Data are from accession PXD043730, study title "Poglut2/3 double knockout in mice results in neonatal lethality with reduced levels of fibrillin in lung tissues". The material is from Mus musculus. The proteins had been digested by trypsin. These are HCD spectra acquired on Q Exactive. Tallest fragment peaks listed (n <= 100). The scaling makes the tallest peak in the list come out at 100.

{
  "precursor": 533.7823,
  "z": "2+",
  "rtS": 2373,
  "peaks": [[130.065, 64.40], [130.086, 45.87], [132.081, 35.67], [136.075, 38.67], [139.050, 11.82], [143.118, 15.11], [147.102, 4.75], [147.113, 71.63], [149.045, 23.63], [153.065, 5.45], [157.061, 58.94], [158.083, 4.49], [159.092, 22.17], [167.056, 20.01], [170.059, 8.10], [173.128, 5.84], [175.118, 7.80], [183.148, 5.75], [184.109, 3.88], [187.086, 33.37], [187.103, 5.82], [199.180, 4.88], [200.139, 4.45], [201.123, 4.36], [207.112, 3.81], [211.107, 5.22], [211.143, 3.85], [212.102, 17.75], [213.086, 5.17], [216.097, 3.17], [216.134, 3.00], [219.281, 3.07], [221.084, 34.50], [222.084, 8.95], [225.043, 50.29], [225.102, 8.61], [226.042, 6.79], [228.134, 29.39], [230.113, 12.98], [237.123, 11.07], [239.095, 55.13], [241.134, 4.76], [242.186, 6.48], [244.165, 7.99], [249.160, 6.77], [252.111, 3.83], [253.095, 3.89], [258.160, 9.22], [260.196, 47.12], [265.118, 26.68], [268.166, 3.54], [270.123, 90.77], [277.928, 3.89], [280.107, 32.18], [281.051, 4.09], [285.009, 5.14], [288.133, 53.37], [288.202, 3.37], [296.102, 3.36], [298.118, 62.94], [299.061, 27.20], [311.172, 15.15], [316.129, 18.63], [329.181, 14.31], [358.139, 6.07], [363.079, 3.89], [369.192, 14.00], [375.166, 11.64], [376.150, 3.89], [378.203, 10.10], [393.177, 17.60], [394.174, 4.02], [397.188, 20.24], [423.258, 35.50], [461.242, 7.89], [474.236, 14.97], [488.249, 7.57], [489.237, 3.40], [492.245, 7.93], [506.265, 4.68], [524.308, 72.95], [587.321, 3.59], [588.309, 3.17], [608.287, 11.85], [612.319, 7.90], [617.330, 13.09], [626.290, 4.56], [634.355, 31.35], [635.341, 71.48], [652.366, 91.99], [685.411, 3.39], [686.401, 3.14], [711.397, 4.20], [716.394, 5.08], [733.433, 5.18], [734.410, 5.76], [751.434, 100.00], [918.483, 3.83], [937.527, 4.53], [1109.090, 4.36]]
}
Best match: EWVQTYIK - 99%
Formula: C51H75N11O14
Calculated monoisotopic mass: 1065.5495 Da
Intensity explained: 53%
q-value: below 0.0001
Protein: C-C motif chemokine 2 (Ccl2, P10148)
Location: 81-88
Taxon: Mus musculus
Neutral mass: 1065.550 Da
Assignments:
  147.113 y1
  260.196 y2
  423.258 y3
  524.308 y4
  652.366 y5
  751.434 y6
  316.129 b2
  130.086 y1-NH3
  242.186 y2-H2O
  634.355 y5-H2O
  635.341 y5-NH3
  734.410 y6-NH3
  298.118 b2-H2O
  397.188 b3-H2O
  626.290 b5-H2O
  288.133 a2
  200.139 internal-VQ-CO
  212.102 internal-QT-H2O
  228.134 internal-VQ
  230.113 internal-QT
  237.123 internal-TY-CO
  265.118 internal-TY
  311.172 internal-VQT-H2O
  329.181 internal-VQT
  375.166 internal-QTY-H2O
  378.203 internal-TYI
  393.177 internal-QTY
  492.245 internal-VQTY
  136.075 imm. Y
  159.092 imm. W